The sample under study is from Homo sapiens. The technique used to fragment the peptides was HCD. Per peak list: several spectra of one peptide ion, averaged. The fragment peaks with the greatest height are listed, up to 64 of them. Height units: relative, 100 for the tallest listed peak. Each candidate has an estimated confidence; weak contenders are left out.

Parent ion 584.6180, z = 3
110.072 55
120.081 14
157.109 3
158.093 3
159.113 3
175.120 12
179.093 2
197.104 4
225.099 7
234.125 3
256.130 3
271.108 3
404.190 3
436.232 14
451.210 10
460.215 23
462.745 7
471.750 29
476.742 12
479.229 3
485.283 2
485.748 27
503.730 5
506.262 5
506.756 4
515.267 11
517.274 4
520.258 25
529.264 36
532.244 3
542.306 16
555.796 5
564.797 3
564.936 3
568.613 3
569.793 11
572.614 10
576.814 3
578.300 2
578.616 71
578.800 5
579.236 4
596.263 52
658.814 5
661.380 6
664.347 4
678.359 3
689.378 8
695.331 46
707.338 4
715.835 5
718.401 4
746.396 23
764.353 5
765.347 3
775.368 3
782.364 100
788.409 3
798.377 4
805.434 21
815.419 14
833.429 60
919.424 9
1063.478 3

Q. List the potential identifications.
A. {"RGLTGGFGSHSVC[Carbamidomethyl]GGFR": 0.99}

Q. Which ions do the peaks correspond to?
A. 110.072: immonium H, 120.081: immonium F, 157.109: y1-H2O, 158.093: y1-NH3, 175.120: y1, 197.104: b2-NH3, 225.099: internal SH, 436.232: y4, 451.210: y8-H2O++, 460.215: y8++, 476.742: b10-H2O++, 485.283: b5, 485.748: b10++, 503.730: y9++, 520.258: b11-H2O++, 529.264: b11++, 532.244: y10++, 542.306: b6, 569.793: b12-H2O++, 578.616: prec-H2O+++, 578.800: b12++, 579.236: y5-NH3, 596.263: y5, 658.814: b13++, 661.380: a7, 689.378: b7, 695.331: y6, 715.835: b15++, 718.401: a8, 746.396: b8, 764.353: y7-H2O, 765.347: y7-H2O 13C, 782.364: y7, 798.377: y16++, 805.434: a9, 815.419: b9-H2O, 833.429: b9, 919.424: y8, 1063.478: y10

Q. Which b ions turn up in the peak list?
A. b5, b6, b7, b8, b9, b10, b11, b12, b13 and b15.

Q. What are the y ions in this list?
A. y1, y4, y5, y6, y7, y8, y9, y10 and y16.